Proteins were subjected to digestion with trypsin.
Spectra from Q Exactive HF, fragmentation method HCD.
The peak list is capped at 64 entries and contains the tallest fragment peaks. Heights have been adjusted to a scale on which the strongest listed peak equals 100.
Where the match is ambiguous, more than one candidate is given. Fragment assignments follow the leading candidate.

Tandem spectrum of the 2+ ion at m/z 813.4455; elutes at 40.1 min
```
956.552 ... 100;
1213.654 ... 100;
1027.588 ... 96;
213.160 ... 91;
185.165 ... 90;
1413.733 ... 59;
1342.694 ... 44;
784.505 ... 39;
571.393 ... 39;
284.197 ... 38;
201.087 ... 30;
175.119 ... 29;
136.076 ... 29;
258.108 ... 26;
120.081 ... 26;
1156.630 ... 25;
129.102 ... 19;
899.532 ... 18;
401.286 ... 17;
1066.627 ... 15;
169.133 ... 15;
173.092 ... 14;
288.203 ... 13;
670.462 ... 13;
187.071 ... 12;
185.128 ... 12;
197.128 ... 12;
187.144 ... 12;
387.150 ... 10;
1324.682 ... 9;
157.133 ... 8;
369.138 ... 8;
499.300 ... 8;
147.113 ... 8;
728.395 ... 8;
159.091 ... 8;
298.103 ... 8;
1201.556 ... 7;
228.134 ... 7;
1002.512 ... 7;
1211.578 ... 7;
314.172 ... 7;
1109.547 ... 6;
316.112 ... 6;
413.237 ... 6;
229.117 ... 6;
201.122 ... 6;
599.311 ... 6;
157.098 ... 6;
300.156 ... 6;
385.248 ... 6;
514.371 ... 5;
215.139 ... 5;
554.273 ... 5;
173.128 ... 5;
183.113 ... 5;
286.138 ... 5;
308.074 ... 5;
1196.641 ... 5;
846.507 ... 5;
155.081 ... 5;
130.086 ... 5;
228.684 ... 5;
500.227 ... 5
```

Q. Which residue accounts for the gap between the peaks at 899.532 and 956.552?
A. Difference 57.020, in line with glycine (G) (residue mass 57.021).

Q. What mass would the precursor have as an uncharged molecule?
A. 1624.876 Da, i.e. (m/z − 1.00728) × 2.

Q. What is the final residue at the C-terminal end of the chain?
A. Arginine (R)

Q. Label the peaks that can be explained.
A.
175.119	y1 +R
288.203	y2 +L
401.286	y3 +L
514.371	y4 +L
571.393	y5 +G
670.462	y6 +V
784.505	y7 +N
899.532	y8 +D
956.552	y9 +G
1027.588	y10 +A
1156.630	y11 +E
1213.654	y12 +G
1342.694	y13 +E
1413.733	y14 +A
213.160	b2 +VL
284.197	b3 +A
413.237	b4 +E
1324.682	y13-H2O
185.165	a2
129.102	internal VG-CO
157.098	internal VG
157.133	internal LA-CO
173.092	internal AE-CO
185.128	internal LA
187.071	internal EG
201.087	internal AE
258.108	internal AEG
298.103	internal EGE-H2O
314.172	internal LAE
316.112	internal EGE
387.150	internal AEGE

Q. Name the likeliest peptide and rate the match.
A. VLAEGEAGDNVGLLLR, probability 99%

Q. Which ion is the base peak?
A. At m/z 956.552: y9, corresponding to the last 9 residues (GDNVGLLLR), charge 1+.

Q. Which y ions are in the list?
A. y1, y2, y3, y4, y5, y6, y7, y8, y9, y10, y11, y12, y13 and y14.

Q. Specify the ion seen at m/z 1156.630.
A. m/z 1156.630 is due to y11, that is, the last 11 residues (EAGDNVGLLLR), charge 1+.

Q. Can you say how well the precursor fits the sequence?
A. Theoretical m/z = 813.4465, thus error = -1.2 ppm.